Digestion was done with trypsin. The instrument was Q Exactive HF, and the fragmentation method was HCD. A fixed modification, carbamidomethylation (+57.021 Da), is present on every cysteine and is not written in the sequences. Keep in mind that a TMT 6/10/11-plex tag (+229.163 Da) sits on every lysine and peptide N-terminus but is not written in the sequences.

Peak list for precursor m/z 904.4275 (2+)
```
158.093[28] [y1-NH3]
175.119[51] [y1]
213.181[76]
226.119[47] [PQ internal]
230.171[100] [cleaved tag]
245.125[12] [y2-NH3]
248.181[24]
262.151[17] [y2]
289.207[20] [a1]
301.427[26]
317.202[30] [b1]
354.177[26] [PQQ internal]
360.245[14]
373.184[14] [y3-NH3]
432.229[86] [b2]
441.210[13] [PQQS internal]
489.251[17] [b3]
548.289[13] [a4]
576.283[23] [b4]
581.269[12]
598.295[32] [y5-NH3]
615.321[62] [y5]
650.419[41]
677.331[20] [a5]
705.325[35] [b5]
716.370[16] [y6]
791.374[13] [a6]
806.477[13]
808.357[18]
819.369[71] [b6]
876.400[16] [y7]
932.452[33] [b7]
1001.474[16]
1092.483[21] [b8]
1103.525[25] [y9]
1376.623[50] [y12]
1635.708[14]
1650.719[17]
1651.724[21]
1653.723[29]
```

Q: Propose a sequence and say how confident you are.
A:
  SDGSENLCTPQQSR (prob. 99%)

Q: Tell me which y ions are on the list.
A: y1, y2, y5, y6, y7, y9 and y12.

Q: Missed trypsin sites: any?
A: Zero.

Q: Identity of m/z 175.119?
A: Ion: y1. m/z: 175.119. Corresponds to the last residue (R), charge 1+.